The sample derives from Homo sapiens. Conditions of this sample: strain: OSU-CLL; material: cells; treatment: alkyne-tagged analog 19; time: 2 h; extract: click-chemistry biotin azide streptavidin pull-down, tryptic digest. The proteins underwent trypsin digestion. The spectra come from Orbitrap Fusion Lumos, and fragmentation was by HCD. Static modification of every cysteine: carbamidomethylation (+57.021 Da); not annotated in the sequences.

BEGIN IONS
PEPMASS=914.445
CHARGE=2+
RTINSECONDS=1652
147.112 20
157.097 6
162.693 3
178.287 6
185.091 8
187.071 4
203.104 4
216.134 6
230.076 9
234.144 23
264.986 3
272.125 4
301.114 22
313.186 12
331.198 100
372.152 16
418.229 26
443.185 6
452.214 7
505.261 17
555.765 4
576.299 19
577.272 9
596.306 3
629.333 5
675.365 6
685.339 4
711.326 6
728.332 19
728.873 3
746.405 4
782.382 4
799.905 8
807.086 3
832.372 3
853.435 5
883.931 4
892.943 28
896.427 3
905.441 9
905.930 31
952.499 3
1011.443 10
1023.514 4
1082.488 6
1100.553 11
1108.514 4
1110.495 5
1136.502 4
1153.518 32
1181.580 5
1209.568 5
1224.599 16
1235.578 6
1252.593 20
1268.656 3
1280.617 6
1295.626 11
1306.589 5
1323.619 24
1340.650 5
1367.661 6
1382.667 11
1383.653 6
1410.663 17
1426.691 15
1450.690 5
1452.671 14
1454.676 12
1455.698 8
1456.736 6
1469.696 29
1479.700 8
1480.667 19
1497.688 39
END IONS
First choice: (carb)-GEAAAERPGEAAVASSPSK
Match confidence: 85%
Competing matches: anything else 15%
Mods: carbamylation on the N-terminus
Chemical formula: C74H122N24O30
Cleavages seen: 14 of 18
Observed mass: 1826.875 Da
Stretches of unproven order: G1-E2, E6-R7, P8-E10
Assigned peaks: 147.112 = y1, 234.144 = y2, 331.198 = y3, 418.229 = y4, 505.261 = y5, 576.299 = y6, 675.365 = y7, 746.405 = y8, 1100.553 = y12, 1456.736 = y15, 728.873 = y15^2, 799.905 = y17^2, 230.076 = b2, 301.114 = b3, 372.152 = b4, 443.185 = b5, 728.332 = b7, 1011.443 = b10, 1082.488 = b11, 1153.518 = b12, 577.272 = b12^2, 1252.593 = b13, 1323.619 = b14, 1410.663 = b15, 1497.688 = b16, 216.134 = y2-H2O, 313.186 = y3-H2O, 1136.502 = b12-NH3, 1235.578 = b13-NH3, 1306.589 = b14-NH3, 1479.700 = b16-H2O, 1480.667 = b16-NH3, 1224.599 = a13, 1295.626 = a14, 1382.667 = a15, 1469.696 = a16, 905.441 = precursor-H2O^2, 905.930 = precursor-NH3^2, 157.097 = internal SP-CO, 185.091 = internal SP, 187.071 = internal GE, 272.125 = internal EAA